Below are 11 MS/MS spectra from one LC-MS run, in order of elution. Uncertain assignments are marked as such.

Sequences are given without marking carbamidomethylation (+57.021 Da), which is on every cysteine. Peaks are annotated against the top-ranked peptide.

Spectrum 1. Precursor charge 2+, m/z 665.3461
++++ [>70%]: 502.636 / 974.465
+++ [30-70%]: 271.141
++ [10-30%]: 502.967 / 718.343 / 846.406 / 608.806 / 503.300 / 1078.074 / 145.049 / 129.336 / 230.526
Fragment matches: 718.343 [y6] | 846.406 [y7 +Q] | 974.465 [y8 +Q] | 608.806 [y9^2 +K[GG]]
Sequence: LK[GG]QQQQESAR [90%]
Chemical formula: C53H92N20O20 | Protein match: Pre-mRNA-splicing regulator WTAP (Wtap, Q9ER69) | Species: Mus musculus

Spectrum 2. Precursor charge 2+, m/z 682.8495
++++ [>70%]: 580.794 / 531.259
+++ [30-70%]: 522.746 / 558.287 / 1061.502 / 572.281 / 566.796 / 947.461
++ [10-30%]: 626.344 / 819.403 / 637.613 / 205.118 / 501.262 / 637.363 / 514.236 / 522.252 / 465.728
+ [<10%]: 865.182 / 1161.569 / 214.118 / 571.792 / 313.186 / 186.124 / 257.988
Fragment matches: 205.118 [y2 +VS] | 819.403 [b5] | 947.461 [b6 +Q] | 1061.502 [b7 +N] | 531.259 [b7^2] | 580.794 [b8^2 +V] | 465.728 [b6-17^2] | 522.252 [b7-18^2] | 522.746 [b7-17^2] | 571.792 [b8-18^2] | 572.281 [b8-17^2] | 186.124 [int. NV-28] | 214.118 [int. NV] | 313.186 [int. NVV]
Sequence: RK[GG]YQEQNVVS [90%]
Chemical formula: C57H93N19O20 | Protein match: Pleckstrin homology domain-containing family M member 1 (Plekhm1, Q7TSI1) | Species: Mus musculus

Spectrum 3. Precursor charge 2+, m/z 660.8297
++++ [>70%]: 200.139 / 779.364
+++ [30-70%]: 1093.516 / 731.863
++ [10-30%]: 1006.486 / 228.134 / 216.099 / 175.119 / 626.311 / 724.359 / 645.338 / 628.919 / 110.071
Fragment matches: 175.119 [y1 +R] | 779.364 [y5] | 1006.486 [y7 +QV] | 1093.516 [y8 +S] | 228.134 [b2 +NL] | 200.139 [a2] | 216.099 [int. SQ]
Sequence: NLSQVAMK[GG]CR [90%]
Chemical formula: C52H93N19O17S2 | Protein match: Diamine acetyltransferase 1 (Sat1, P48026) | Species: Mus musculus

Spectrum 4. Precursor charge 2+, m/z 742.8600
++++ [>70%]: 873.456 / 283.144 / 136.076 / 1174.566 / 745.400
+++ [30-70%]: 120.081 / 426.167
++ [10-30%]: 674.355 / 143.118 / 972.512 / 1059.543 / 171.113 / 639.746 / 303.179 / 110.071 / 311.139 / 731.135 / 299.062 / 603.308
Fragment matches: 303.179 [y2 +QR] | 674.355 [y4 +K[GG]E] | 745.400 [y5 +A] | 873.456 [y6 +Q] | 972.512 [y7 +V] | 1059.543 [y8 +S] | 1174.566 [y9 +D] | 311.139 [b2 +YF] | 426.167 [b3 +D] | 283.144 [a2] | 120.081 [immonium F] | 136.076 [immonium Y]
Sequence: YFDSVQAK[GG]EQR [99%]
Chemical formula: C64H97N19O22 | Protein match: E3 ubiquitin-protein ligase UBR2 (Ubr2, Q6WKZ8) | Species: Mus musculus

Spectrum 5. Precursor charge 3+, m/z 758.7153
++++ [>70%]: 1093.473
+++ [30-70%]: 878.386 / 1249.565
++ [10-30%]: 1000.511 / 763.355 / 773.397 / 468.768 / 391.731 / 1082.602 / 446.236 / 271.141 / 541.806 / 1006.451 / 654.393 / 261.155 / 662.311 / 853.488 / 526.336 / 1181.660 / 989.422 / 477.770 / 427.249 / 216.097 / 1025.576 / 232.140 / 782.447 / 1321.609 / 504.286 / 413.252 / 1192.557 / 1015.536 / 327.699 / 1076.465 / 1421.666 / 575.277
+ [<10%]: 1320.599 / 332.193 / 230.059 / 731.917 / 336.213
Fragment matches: 261.155 [y2 +NK] | 332.193 [y3 +A] | 446.236 [y4 +N] | 575.277 [y5 +E] | 662.311 [y6 +S] | 763.355 [y7 +T] | 878.386 [y8 +D] | 1006.451 [y9 +Q] | 1093.473 [y10 +S] | 1192.557 [y11 +V] | 1249.565 [y12 +G] | 1320.599 [y13 +A] | 1421.666 [y14 +T] | 413.252 [b3 +IK[GG]G] | 526.336 [b4 +I] | 654.393 [b5 +Q] | 327.699 [b5^2] | 782.447 [b6 +Q] | 391.731 [b6^2] | 853.488 [b7 +A] | 427.249 [b7^2] | 477.770 [b8^2 +T] | 1025.576 [b9 +A] | 1082.602 [b10 +G] | 541.806 [b10^2] | 1181.660 [b11 +V] | 989.422 [y9-17] | 1076.465 [y10-17] | 468.768 [b8-18^2] | 504.286 [b9-18^2] | 216.097 [int. SQ] | 1321.609 [y13 iso1]
Sequence: IK[GG]GIQQATAGVSQDTSENANK [99%]
Chemical formula: C92H156N30O37 | Protein match: Glucocorticoid receptor (Nr3c1, P06537) | Species: Mus musculus

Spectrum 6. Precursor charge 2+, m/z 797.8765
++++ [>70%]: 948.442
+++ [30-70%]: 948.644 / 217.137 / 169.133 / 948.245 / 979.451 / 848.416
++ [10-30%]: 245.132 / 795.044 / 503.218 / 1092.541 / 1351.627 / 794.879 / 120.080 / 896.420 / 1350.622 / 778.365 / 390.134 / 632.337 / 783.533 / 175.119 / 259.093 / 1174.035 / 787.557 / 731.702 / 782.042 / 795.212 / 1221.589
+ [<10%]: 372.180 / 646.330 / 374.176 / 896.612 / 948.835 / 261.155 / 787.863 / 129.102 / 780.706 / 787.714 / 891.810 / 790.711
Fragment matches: 261.155 [y2 +NK] | 632.337 [y4 +K[GG]E] | 848.416 [y6 +SE] | 979.451 [y7 +M] | 1092.541 [y8 +I] | 1221.589 [y9 +E] | 1350.622 [y10 +E] | 245.132 [b2 +LM] | 374.176 [b3 +E] | 503.218 [b4 +E] | 129.102 [y1-18] | 217.137 [a2] | 372.180 [int. EEI] | 390.134 [int. MEE] | 1351.627 [y10 iso1]
Sequence: LMEEIMSEK[GG]ENK [98%]
Chemical formula: C65H111N17O25S2 | Protein match: Probable ATP-dependent RNA helicase DDX5 (Ddx5, Q61656) | Species: Mus musculus

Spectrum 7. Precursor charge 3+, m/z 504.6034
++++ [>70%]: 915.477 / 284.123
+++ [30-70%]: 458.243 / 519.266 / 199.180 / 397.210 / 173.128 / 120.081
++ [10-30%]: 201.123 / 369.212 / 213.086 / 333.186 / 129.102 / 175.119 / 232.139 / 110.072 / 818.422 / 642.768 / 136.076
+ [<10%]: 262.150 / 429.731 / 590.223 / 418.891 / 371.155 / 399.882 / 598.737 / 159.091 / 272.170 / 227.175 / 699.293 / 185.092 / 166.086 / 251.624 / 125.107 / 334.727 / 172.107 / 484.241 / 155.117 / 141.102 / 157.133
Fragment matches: 175.119 [y1 +R] | 262.150 [y2 +S] | 333.186 [y3 +A] | 519.266 [y4 +W] | 818.422 [y6 +GK[GG]] | 915.477 [y7 +P] | 458.243 [y7^2] | 201.123 [b2 +LS] | 484.241 [b5 +PDA] | 251.624 [y4-17^2] | 173.128 [a2] | 185.092 [int. SP] | 213.086 [int. PD] | 284.123 [int. PDA] | 371.155 [int. SPDA] | 397.210 [int. PDAI] | 159.091 [immonium W]
Sequence: LSPDAIPGK[GG]WASR [99%]
Chemical formula: C67H106N20O20 | Protein match: Fatty acid synthase (Fasn, P19096) | Species: Mus musculus

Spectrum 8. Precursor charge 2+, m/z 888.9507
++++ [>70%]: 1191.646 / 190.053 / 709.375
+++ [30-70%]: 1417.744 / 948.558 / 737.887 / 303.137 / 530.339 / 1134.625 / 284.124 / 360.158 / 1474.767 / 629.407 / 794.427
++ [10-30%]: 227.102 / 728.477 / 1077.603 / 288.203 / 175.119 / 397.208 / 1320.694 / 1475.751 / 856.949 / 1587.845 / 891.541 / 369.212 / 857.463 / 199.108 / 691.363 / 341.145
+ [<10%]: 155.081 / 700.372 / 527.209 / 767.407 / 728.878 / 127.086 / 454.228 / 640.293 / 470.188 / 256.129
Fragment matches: 175.119 [y1 +R] | 288.203 [y2 +L] | 530.339 [y3 +K[GG]] | 629.407 [y4 +V] | 728.477 [y5 +V] | 891.541 [y6 +Y] | 948.558 [y7 +G] | 1077.603 [y8 +E] | 1134.625 [y9 +G] | 1191.646 [y10 +G] | 1320.694 [y11 +E] | 1417.744 [y12 +P] | 709.375 [y12^2] | 1474.767 [y13 +G] | 737.887 [y13^2] | 1587.845 [y14 +L] | 794.427 [y14^2] | 190.053 [b1 +[Acetyl]-M[Oxidation]] | 303.137 [b2 +L] | 360.158 [b3 +G] | 700.372 [y12-18^2] | 728.878 [y13-18^2] | 856.949 [precursor-64^2] | 127.086 [int. GP-28] | 155.081 [int. GP] | 199.108 [int. PE-28] | 227.102 [int. PE] | 284.124 [int. GPE] | 341.145 [int. GPEG] | 397.208 [int. LGPE] | 470.188 [int. PEGGE] | 527.209 [int. PEGGEG]
Sequence: [Acetyl]-M[Oxidation]LGPEGGEGYVVK[GG]LR [99%]
Chemical formula: C77H125N21O25S | Protein match: Heterogeneous nuclear ribonucleoprotein F (Hnrnpf, Q9Z2X1) | Species: Mus musculus

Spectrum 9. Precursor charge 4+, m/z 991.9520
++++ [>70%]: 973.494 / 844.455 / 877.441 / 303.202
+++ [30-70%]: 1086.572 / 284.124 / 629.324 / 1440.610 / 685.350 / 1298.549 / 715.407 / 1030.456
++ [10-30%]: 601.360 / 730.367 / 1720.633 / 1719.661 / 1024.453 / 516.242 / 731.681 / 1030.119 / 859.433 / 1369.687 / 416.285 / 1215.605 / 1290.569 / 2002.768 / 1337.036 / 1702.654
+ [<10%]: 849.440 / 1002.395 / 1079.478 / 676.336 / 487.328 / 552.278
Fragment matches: 303.202 [y3 +GVK] | 416.285 [y4 +I] | 487.328 [y5 +A] | 601.360 [y6 +N] | 715.407 [y7 +N] | 844.455 [y8 +E] | 973.494 [y9 +E] | 1086.572 [y10 +L] | 1215.605 [y11 +E] | 1369.687 [y13 +PG] | 685.350 [y13^2] | 1030.119 [y28^3] | 516.242 [b4] | 629.324 [b5 +I] | 730.367 [b6 +T] | 877.441 [b7 +F] | 1298.549 [b22^2] | 676.336 [y13-18^2] | 859.433 [b7-18] | 849.440 [a7] | 284.124 [int. PGE] | 1030.456 [y28^3 iso1]
Sequence: SDAK[GG]ITFPGCFTNSCCSHPLSNPGELEENNAIGVK [90%]
Chemical formula: C166H258N48O59S3 | Protein match: Isopentenyl-diphosphate Delta-isomerase 1 (Idi1, P58044) | Species: Mus musculus

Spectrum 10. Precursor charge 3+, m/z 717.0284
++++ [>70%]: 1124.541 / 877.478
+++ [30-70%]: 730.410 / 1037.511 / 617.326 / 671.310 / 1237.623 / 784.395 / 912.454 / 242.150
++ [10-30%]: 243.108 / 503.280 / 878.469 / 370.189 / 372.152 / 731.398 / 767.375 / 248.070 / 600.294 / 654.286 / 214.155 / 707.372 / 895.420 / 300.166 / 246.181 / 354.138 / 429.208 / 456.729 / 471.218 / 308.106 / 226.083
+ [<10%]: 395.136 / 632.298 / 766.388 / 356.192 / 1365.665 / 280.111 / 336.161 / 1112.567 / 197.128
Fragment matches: 246.181 [y2 +VK] | 503.280 [y4 +QE] | 617.326 [y5 +N] | 730.410 [y6 +I] | 877.478 [y7 +F] | 1037.511 [y8 +C] | 1124.541 [y9 +S] | 1237.623 [y10 +L] | 300.166 [b2 +GK[GG]] | 429.208 [b3 +E] | 671.310 [b5 +NQ] | 336.161 [b5^2] | 784.395 [b6 +L] | 912.454 [b7 +Q] | 456.729 [b7^2] | 1112.567 [b9 +LS] | 600.294 [y5-17] | 654.286 [b5-17] | 766.388 [b6-18] | 767.375 [b6-17] | 895.420 [b7-17] | 214.155 [int. QL-28] | 242.150 [int. QL] | 243.108 [int. NQ] | 248.070 [int. SC] | 280.111 [int. CF-28] | 308.106 [int. CF] | 354.138 [int. ENQ-18] | 356.192 [int. NQL] | 372.152 [int. ENQ] | 395.136 [int. SCF] | 471.218 [int. NQEV]
Sequence: GK[GG]ENQLQLSCFINQEVK [99%]
Chemical formula: C91H149N27O31S | Protein match: Ubiquitin carboxyl-terminal hydrolase 14 (Usp14, Q9JMA1) | Species: Mus musculus

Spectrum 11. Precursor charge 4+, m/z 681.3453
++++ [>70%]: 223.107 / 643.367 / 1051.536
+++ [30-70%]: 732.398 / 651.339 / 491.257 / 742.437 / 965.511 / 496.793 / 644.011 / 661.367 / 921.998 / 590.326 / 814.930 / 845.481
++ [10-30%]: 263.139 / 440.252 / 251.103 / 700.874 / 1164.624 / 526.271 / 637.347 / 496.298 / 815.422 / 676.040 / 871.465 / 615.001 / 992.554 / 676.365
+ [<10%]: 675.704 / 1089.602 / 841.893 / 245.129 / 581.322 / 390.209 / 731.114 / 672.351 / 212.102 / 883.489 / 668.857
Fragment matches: 390.209 [y3 +TNR] | 491.257 [y4 +T] | 590.326 [y5 +V] | 661.367 [y6 +A] | 732.398 [y7 +A] | 845.481 [y8 +L] | 992.554 [y9 +F] | 1089.602 [y10 +P] | 251.103 [b2 +SY] | 223.107 [a2]
Sequence: SYENQKPPFDAK[GG]NPFLAAVTTNR [65%] / SYENQK[GG]PPFDAKNPFLAAVTTNR [25%]
These differ only in where the modification sits.
Protein match: NADPH--cytochrome P450 reductase (Por, P37040) | Species: Mus musculus

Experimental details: Material from Mus musculus was analysed. Experimental condition: material: macrophages; treatment: interleukin-4; extract: K-ε-GG ubiquitin remnant peptide enrichment. Proteins were cut into peptides with trypsin. The instrument in this experiment was Q Exactive; ions were fragmented by HCD.